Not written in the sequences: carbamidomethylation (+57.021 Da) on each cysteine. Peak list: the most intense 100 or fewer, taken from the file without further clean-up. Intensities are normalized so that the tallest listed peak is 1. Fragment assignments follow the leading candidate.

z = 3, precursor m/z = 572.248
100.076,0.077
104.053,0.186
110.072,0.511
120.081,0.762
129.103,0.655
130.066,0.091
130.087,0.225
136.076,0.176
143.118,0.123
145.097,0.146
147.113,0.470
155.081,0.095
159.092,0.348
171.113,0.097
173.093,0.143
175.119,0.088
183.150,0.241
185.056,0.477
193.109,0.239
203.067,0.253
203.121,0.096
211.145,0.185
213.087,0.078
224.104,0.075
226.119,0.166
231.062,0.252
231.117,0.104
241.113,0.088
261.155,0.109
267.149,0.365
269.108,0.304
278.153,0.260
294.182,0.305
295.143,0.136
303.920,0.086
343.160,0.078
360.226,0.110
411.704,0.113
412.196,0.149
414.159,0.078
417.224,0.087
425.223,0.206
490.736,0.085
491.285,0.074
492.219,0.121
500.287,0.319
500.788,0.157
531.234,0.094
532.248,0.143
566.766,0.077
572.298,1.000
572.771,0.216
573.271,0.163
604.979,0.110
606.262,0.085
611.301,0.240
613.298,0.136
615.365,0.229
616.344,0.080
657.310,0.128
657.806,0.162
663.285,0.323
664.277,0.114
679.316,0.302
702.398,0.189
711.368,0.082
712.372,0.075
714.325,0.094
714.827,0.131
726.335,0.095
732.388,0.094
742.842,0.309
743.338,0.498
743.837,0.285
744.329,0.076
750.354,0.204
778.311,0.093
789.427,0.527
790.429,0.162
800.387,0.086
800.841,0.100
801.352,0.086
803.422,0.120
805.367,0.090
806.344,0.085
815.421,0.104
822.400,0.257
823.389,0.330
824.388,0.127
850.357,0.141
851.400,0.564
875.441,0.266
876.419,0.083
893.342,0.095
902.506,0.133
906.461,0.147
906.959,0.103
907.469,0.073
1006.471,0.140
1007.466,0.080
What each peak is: 104.053 is imm. M; 120.081 is imm. F; 129.103 is y1-H2O; 130.087 is y1-NH3; 136.076 is imm. Y; 147.113 is y1; 159.092 is imm. W; 203.067 is a2; 231.062 is b2; 278.153 is y2; 411.704 is y6^2+; 425.223 is y3; 492.219 is internal YRGD; 566.766 is y9-H2O^2+; 611.301 is y4; 657.310 is y10^2+; 657.806 is y10^2+ M+1; 714.325 is y11^2+; 714.827 is y11^2+ M+1; 742.842 is y12^2+; 743.338 is y12^2+ M+1; 743.837 is y12^2+ M+2; 778.311 is b7; 805.367 is y6-NH3; 822.400 is y6; 893.342 is b8
Ranking:
1. N[Deamidated]DGNYRGDPNWFMK - 75%
2. NDGN[Deamidated]YRGDPNWFMK - 15%
From protein: Transgelin (Tagln, P37804) | Protein positions: 141-154 | Species: Mus musculus | Precursor neutral mass: 1713.722 Da

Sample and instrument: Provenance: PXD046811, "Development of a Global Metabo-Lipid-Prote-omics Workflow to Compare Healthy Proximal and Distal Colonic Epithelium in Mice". The sample analysed here came from Mus musculus. Sample conditions: genotype: wild type; health: healthy. Digestion enzyme: trypsin. Acquisition: HCD on Q Exactive HF-X.